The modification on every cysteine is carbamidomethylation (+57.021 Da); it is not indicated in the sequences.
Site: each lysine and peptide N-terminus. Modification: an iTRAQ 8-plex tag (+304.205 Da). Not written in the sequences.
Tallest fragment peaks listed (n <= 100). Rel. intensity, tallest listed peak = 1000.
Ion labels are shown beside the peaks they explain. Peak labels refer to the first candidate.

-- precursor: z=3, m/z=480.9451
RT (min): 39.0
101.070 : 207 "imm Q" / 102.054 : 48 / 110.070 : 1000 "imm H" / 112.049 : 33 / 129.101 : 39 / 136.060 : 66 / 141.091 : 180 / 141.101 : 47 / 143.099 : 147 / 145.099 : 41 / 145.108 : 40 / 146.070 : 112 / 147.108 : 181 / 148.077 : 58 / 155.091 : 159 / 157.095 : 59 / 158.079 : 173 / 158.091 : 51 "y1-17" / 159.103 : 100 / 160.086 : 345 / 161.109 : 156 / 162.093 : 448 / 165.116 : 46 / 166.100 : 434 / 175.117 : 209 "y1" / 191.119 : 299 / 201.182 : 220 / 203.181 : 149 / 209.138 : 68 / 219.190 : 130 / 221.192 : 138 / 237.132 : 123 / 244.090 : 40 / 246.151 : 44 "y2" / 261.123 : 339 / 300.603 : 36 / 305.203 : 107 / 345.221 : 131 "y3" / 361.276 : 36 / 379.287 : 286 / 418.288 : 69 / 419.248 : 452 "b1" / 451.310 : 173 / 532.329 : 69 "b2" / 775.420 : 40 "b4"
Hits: {"NLQDALHVAR": "near certain"}
Formula: C55[13C]7H105N20[15N]O18
Intensity explained: 30%
Bonds covered: 6 of 9
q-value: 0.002
Observed mass: 1439.813 Da
Residues the ladder does not order: Q3-D4, A5-H7

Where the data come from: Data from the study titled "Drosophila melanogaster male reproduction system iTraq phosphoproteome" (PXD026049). The analysed material came from Drosophila melanogaster. Recorded for this sample: material: male reproductive system (testis, accessory gland, ejaculatory duct, ejaculatory bulb); extract: TiO2 phosphopeptide enrichment; mixed conditions: Wolbachia wMel-infected and uninfected males, 3 replicates each. Proteolysis was carried out with trypsin. Fragmentation was carried out by HCD, with Q Exactive HF as the instrument.